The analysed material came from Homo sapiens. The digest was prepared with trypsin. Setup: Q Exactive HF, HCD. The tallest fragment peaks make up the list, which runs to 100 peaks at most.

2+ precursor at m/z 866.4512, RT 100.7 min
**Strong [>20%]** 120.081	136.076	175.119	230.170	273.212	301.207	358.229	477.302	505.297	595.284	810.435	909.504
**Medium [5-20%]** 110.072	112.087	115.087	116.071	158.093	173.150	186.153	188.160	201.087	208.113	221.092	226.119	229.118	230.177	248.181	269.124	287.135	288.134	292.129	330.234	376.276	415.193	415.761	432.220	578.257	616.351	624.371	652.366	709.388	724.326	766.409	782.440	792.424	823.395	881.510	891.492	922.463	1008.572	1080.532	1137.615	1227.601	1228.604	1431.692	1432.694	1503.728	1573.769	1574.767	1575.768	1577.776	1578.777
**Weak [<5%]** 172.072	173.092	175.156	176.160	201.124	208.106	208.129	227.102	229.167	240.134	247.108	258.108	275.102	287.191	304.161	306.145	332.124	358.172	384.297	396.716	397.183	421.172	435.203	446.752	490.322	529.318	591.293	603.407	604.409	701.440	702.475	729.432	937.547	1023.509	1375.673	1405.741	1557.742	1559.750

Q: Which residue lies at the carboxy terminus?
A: The residue is arginine (R).

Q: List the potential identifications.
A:
1. (tmt)-AGFFGTVVEYGAER, 0.99

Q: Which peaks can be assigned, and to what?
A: 230.170 -> cleaved tag; 175.119 -> y1; 810.435 -> b6; 358.229 -> b2; 595.284 -> y5; 505.297 -> b3; 477.302 -> a3; 301.207 -> b1; 273.212 -> a1; 120.081 -> immonium F; 136.076 -> immonium Y; 909.504 -> b7; 709.388 -> b5; 158.093 -> y1-NH3; 792.424 -> b6-H2O; 652.366 -> b4; 1228.604 -> y11 isotope; 782.440 -> a6; 1137.615 -> b9; 624.371 -> a4; 1080.532 -> y10; 1432.694 -> y13 isotope; 1227.601 -> y11; 881.510 -> a7; 432.220 -> y4; 112.087 -> immonium R-NH3; 221.092 -> internal YG; 1008.572 -> b8; 415.193 -> y4-NH3; 287.135 -> y2-NH3; 1431.692 -> y13; 201.087 -> internal AE; 823.395 -> y7; 292.129 -> internal YGA; 330.234 -> a2; 578.257 -> y5-NH3; 922.463 -> y8; 288.134 -> internal FGT-H2O; 724.326 -> y6; 891.492 -> b7-H2O; 229.118 -> internal VE; 201.124 -> internal TV; 358.172 -> y3-NH3; 1023.509 -> y9; 304.161 -> y2; 258.108 -> internal GAE; 421.172 -> internal EYGA; 306.145 -> internal FGT; 173.092 -> internal AE-CO

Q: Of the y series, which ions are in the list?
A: y1, y2, y4, y5, y6, y7, y8, y9, y10, y11 and y13.

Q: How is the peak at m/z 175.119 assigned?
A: m/z 175.119 is identified as y1, representing the last residue (R), charge 1+.

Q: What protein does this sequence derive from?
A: DnaJ homolog subfamily C member 11 (DNAJC11, Q9NVH1), residues 328 to 341.